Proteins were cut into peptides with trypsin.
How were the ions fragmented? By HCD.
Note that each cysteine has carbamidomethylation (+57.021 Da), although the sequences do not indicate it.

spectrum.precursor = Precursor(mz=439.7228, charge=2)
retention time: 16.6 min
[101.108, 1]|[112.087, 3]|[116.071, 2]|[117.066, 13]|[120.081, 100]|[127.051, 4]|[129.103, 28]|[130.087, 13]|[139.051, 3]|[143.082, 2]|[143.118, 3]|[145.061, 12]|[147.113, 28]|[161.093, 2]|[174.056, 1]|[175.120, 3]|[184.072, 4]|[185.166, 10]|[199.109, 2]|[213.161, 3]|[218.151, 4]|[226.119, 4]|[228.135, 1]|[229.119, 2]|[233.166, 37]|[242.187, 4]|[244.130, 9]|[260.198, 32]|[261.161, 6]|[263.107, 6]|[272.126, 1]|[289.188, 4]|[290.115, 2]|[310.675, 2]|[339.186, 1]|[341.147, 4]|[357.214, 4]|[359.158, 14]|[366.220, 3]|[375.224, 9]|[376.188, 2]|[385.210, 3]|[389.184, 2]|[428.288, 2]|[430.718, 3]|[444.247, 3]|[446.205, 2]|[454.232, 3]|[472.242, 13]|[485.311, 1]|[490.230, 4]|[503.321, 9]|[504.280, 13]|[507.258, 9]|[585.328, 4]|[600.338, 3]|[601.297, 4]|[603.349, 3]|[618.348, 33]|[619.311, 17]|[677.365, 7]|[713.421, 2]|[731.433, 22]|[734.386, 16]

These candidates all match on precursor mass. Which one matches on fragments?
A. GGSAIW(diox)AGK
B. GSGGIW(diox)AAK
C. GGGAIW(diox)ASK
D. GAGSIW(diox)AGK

The answer is GSGGIW(diox)AAK, option B. The number of matched b and y ions is 3 for A, 9 for B, 1 for C and 1 for D.

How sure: good, 90%
Peak labels: 129.10 [y1-H2O], 147.11 [y1], 734.39 [y7], 117.07 [a2], 130.09 [y1-NH3], 145.06 [b2], 507.26 [y4], 677.37 [y6], 127.05 [b2-H2O], 289.19 [y3], 218.15 [y2], 490.23 [y4-NH3], 184.07 [b3-H2O], 430.72 [prec-H2O 2+], 446.21 [GGIW(diox) internal], 310.68 [y5 2+], 389.18 [GIW(diox) internal], 101.11 [immonium K], 228.14 [GGI internal], 339.19 [y6 2+]